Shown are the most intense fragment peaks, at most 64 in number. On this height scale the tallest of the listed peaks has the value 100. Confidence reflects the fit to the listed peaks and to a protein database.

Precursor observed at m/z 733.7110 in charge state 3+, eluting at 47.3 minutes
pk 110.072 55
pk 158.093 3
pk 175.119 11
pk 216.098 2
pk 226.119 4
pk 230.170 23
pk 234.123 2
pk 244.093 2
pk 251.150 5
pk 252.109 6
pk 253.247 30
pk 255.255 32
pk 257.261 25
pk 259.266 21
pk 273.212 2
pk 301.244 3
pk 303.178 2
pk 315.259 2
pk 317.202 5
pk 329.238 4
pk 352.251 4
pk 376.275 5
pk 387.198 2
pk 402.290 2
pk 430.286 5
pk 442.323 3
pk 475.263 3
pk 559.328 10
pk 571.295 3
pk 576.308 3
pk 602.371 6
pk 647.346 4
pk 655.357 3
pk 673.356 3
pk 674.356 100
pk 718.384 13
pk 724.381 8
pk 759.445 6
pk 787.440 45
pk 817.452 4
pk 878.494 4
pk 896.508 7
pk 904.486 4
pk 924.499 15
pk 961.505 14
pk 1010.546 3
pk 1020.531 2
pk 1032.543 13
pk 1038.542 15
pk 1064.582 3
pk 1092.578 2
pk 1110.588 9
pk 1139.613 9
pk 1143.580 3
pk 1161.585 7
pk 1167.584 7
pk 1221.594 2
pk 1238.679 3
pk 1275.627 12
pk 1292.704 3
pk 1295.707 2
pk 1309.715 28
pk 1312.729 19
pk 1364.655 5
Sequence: [TMT6plex]-SLEDLHNEAGSVAATATQR
Conf.: near certain, 99%
PTMs: a TMT 6/10/11-plex tag on the N-terminus
Chemical formula: C88[13C]4H152N27[15N]O34
Monoisotopic mass: 2198.1130 Da
Error: -0.8 ppm
Share of listed intensity explained: 64%
Bond coverage: 17 of 18
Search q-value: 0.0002
Protein match: Uncharacterized protein (KIW84_074098, A0A9D4VSV0)
Position in protein: 452-470
Identified fragments:
110.07 H immonium
158.09 y1-NH3
175.12 y1
216.10 internal-AGS
230.17 intact tag
244.09 internal-NE
251.15 internal-LH
252.11 internal-HN
303.18 y2
317.20 b1
387.20 y3-NH3
402.29 a2
430.29 b2
475.26 y4
559.33 b3
576.31 y5
647.35 y6
674.36 b4
718.38 y7
759.45 a5
787.44 b5
817.45 y8
896.51 a6
904.49 y9
924.50 b6
961.51 y10
1010.55 a7
1020.53 b7-H2O
1032.54 y11
1038.54 b7
1143.58 y12-H2O
1161.59 y12
1167.58 b8
1221.59 b9-NH3
1275.63 y13
1364.66 b11-H2O

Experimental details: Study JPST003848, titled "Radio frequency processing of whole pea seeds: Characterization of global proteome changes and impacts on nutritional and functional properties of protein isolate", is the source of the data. The sample material stems from Lathyrus oleraceus subsp. oleraceus. Experimental condition: material: seed protein isolate. The protease used was trypsin. Which instrument? Q Exactive.